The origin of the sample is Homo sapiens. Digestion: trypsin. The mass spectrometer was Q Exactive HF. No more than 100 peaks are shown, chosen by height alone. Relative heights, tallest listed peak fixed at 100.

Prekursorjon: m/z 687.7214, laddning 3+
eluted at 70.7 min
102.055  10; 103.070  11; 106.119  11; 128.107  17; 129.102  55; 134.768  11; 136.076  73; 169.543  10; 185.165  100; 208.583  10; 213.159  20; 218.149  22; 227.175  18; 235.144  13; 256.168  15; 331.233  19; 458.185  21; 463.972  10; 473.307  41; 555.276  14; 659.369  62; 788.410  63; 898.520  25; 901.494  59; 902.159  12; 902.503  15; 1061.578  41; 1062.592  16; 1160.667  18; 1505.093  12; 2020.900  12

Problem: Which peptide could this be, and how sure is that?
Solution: VLDSEKLLYVLEADAAIAK (prob. 99%)

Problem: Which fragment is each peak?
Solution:
218.149	y2
331.233	y3
473.307	y5
659.369	y7
788.410	y8
901.494	y9
213.159	b2
898.520	b8
1061.578	b9
129.102	y1-H2O
185.165	a2
227.175	int(LL)
102.055	immonium E
136.076	immonium Y
902.503	y9 M+1

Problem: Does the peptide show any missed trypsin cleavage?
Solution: It contains 1, located after K6.

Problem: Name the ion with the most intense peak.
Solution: m/z 185.165 represents a2, namely the first 2 residues (VL), charge 1+, minus CO.